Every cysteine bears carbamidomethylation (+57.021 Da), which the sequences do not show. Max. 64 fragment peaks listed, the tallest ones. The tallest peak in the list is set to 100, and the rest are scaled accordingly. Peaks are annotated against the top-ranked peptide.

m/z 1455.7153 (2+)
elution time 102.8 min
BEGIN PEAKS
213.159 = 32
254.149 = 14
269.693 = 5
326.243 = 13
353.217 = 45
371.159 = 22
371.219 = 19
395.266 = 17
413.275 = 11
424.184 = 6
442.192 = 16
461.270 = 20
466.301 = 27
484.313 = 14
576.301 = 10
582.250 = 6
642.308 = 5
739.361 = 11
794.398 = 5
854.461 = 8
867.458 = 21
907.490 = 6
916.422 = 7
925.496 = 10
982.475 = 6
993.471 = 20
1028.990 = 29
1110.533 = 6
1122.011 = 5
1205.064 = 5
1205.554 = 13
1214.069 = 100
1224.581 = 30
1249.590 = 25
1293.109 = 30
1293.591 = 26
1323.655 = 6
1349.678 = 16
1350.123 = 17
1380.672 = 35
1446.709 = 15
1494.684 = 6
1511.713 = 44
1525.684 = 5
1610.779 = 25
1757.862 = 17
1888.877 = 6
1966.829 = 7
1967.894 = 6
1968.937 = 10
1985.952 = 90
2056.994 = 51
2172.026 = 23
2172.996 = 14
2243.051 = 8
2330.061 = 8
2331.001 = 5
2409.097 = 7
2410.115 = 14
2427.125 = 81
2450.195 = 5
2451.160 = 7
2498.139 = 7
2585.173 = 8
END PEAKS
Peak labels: {"y4": 461.270, "y5": 576.301, "y6": 739.361, "y7": 867.458, "y8": 982.475, "y9": 1110.533, "y10": 1224.581, "y11": 1323.655, "y12": 1380.672, "y13": 1511.713, "y14": 1610.779, "y15": 1757.862, "y16": 1888.877, "y17": 1985.952, "y17 2+": 993.471, "y18": 2056.994, "y18 2+": 1028.990, "y19": 2172.026, "y20": 2243.051, "y20 2+": 1122.011, "y21": 2330.061, "y22": 2427.125, "y22 2+": 1214.069, "y23": 2498.139, "y23 2+": 1249.590, "y24": 2585.173, "y24 2+": 1293.109, "b2": 213.159, "b3": 326.243, "b4": 413.275, "b5": 484.313, "b9": 854.461, "b10": 925.496, "b23": 2450.195, "y13-NH3": 1494.684, "y17-NH3": 1968.937, "y22-H2O": 2409.097, "y22-NH3": 2410.115, "y22-H2O 2+": 1205.064, "y22-NH3 2+": 1205.554, "b4-H2O": 395.266, "b5-H2O": 466.301, "b10-H2O": 907.490, "parent-H2O 2+": 1446.709, "int PSADA": 442.192}
Interpretation: VIISAPSADAPMFVMGVNQDKYDNSLK
Certainty: 0.99
Formula: C128H204N32O41S2
Mass error: -4.9 ppm
Precursor neutral mass: 2909.416 Da
Order taken from the database: V1-I2, N24-K27

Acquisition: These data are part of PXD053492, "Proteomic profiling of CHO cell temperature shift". Organism of origin: Cricetulus griseus. Conditions of this sample: strain: CHO-K1 (monoclonal antibody producing); material: cells; medium: SFM-II; treatment: 37 °C (no shift). The digest was prepared with trypsin. Instrument: Orbitrap Eclipse (fragmentation by HCD).